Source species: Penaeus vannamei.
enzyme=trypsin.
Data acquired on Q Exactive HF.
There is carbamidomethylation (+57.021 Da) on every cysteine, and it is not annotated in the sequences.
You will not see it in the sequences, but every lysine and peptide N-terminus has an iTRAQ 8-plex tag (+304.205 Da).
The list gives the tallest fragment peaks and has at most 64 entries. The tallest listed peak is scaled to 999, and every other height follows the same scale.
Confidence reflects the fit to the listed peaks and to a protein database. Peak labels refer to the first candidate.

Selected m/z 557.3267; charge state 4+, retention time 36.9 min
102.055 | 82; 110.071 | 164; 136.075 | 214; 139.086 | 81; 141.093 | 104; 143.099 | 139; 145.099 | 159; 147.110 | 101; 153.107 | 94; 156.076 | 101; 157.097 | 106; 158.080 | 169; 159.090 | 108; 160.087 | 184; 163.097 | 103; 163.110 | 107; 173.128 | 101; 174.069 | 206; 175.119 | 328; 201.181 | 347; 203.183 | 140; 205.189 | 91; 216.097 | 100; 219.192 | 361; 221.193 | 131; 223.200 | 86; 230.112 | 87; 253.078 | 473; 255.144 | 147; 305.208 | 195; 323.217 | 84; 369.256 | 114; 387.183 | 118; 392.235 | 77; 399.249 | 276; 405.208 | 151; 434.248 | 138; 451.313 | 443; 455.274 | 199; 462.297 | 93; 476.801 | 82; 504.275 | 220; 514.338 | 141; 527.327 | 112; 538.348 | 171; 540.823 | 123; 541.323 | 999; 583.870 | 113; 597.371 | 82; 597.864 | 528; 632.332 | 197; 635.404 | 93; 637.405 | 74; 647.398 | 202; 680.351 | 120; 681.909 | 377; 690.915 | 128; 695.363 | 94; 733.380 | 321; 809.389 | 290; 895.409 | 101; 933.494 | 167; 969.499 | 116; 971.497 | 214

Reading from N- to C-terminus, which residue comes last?
Arginine (R)

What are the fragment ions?
102.055 immonium E; 175.119 y1; 216.097 internal ASG; 305.208 cleaved tag; 369.256 b1^2; 387.183 internal SGEI; 405.208 y3; 476.801 b4^2; 504.275 y4; 541.323 b5^2; 597.864 b6^2; 632.332 y5; 647.398 b7^2; 681.909 b8-H2O^2; 690.915 b8^2; 733.380 y6; 933.494 y8

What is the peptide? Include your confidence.
KASGEIVSITQVTER
Confidence in the match: almost certain
Alternatives: none close

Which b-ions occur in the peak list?
b1, b4, b5, b6, b7 and b8.